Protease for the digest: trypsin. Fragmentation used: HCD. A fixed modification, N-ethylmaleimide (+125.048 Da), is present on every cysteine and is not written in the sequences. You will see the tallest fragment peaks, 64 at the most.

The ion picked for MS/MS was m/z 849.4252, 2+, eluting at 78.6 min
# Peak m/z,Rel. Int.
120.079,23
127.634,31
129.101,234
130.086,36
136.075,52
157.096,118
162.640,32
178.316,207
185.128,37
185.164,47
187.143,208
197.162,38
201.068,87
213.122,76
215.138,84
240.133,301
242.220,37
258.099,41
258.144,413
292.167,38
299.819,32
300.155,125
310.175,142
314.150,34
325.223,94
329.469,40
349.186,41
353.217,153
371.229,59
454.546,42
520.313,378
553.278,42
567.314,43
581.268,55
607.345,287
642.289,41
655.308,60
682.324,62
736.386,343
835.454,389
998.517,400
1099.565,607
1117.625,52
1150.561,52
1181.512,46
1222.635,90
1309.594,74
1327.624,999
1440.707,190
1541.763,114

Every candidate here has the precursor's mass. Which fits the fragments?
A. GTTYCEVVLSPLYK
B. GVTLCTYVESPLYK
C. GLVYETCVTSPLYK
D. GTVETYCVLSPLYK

Answer B: GVTLCTYVESPLYK.

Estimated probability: 99%
What each peak is:
310.175	y2
520.313	y4
607.345	y5
736.386	y6
835.454	y7
998.517	y8
1099.565	y9
1327.624	y10
1440.707	y11
1541.763	y12
157.096	b2
258.144	b3
371.229	b4
130.086	y1-17
292.167	y2-18
655.308	y10-18^2
240.133	b3-18
353.217	b4-18
581.268	b5-18
682.324	b6-18
129.101	a2
187.143	int. TL-28
215.138	int. TL
136.075	immonium Y